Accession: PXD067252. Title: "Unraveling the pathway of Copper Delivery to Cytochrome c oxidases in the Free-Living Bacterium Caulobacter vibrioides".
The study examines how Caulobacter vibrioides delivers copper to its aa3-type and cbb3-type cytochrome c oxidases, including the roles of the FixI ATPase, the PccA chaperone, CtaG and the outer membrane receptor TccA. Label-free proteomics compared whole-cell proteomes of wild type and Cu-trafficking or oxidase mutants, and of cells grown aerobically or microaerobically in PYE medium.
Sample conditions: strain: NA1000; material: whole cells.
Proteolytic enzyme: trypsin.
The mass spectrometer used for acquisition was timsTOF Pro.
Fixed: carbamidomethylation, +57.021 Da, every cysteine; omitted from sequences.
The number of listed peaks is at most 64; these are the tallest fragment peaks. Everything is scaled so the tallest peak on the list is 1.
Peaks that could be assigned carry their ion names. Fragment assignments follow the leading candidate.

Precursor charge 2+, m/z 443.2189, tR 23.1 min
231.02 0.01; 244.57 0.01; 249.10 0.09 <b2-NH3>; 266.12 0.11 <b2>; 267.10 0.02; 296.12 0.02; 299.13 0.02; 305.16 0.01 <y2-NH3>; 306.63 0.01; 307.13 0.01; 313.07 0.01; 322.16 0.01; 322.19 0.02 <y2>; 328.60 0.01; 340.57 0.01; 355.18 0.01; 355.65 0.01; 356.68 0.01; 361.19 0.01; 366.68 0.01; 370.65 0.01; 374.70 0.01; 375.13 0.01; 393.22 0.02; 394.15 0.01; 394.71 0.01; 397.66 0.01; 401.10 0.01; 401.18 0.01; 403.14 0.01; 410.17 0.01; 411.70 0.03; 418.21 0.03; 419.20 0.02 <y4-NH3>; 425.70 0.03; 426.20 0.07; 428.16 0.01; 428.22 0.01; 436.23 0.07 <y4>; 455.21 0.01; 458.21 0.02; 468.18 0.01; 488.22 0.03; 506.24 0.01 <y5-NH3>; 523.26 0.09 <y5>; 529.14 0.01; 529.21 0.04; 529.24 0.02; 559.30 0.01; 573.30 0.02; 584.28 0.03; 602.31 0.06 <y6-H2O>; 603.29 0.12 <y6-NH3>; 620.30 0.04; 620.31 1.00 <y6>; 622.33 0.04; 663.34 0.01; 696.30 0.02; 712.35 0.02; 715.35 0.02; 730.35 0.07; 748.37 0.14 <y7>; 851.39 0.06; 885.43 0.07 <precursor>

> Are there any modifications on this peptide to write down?
No reportable modification.

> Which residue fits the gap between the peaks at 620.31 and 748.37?
Measured gap 128.06 versus residue mass 128.06: a match to glutamine (Q).

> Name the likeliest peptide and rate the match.
HQPSGGFR [near certain]

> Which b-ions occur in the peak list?
b2.